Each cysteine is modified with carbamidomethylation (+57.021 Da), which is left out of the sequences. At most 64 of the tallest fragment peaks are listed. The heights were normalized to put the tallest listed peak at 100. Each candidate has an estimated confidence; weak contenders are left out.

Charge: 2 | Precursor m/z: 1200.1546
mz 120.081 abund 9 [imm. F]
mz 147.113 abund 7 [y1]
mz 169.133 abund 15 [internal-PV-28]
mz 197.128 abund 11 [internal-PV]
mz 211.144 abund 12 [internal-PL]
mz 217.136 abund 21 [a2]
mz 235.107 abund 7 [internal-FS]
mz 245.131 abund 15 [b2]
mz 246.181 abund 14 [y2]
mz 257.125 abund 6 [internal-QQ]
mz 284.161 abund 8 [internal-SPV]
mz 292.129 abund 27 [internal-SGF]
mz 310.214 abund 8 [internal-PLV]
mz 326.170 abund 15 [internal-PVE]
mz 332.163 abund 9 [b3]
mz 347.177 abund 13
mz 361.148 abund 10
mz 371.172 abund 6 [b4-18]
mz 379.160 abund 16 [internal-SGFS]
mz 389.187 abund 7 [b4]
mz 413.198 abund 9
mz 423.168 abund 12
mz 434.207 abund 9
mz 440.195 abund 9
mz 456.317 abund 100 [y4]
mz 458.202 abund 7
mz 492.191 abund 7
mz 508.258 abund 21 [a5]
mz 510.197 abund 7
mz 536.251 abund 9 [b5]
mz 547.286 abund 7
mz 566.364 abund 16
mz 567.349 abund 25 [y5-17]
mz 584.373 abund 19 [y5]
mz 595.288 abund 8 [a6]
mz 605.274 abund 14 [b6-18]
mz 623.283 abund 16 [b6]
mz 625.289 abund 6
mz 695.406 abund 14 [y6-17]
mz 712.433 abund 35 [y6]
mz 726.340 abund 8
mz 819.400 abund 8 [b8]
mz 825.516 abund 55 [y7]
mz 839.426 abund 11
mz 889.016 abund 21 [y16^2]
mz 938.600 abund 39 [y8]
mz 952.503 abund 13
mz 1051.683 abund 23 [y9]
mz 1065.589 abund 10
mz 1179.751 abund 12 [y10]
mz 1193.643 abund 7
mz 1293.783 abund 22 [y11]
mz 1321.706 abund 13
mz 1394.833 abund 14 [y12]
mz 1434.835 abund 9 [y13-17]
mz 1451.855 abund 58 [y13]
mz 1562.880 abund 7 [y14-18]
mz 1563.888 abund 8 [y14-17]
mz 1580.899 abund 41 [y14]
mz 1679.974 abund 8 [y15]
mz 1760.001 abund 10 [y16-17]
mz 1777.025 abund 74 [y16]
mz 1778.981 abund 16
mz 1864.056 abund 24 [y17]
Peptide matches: {"MLSGFSPVEGTNQLLLQQPLVK": "99%"}
Modified residues: none
Molecular formula: C108H179N27O32S
Monoisotopic mass: 2398.2930 Da
Bonds covered: 19 of 21
Organism: Bos taurus

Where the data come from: In terms of species, the sample is from Bos taurus. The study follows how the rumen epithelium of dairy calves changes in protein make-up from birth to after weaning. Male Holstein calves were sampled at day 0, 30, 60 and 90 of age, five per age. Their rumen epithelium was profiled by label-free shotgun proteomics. Conditions of this sample: strain: Holstein; material: rumen epithelium. Peptides were generated by digestion with trypsin. How were the spectra acquired? On Q Exactive HF, using HCD.